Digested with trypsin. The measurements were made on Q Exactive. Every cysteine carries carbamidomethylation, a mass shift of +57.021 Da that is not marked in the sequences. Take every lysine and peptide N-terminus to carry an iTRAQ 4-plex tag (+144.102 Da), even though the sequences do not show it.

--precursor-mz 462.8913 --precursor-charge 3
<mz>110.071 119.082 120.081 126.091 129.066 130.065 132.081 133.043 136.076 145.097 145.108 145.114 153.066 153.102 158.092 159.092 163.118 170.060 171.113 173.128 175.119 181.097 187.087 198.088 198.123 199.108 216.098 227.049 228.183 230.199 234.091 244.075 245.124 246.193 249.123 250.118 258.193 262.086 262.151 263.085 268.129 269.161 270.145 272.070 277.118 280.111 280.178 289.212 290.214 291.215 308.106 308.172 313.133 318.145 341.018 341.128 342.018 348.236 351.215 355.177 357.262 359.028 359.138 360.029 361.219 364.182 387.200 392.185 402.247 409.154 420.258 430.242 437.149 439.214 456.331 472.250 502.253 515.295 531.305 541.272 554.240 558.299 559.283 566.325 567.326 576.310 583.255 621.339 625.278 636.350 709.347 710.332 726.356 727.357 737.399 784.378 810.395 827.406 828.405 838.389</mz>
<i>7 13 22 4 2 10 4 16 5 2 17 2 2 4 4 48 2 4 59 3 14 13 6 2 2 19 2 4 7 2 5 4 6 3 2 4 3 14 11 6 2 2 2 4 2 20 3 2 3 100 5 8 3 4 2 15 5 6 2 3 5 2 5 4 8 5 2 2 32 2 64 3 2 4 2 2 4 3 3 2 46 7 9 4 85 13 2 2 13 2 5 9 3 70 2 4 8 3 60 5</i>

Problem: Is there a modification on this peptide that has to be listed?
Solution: No, none.

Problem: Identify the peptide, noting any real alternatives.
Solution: YMDAWNTVSR
Confidence in the match: 99%

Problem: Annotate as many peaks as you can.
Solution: 159.092 = Imm-W, 554.240 = b3, 145.108 = tag ion, 175.119 = y1, 625.278 = b4, 576.310 = y5, 262.151 = y2, 559.283 = y5-17, 308.172 = b1, 361.219 = y3, 558.299 = y5-18, 245.124 = y2-17, 136.076 = Imm-Y, 158.092 = y1-17, 439.214 = b2, 280.178 = a1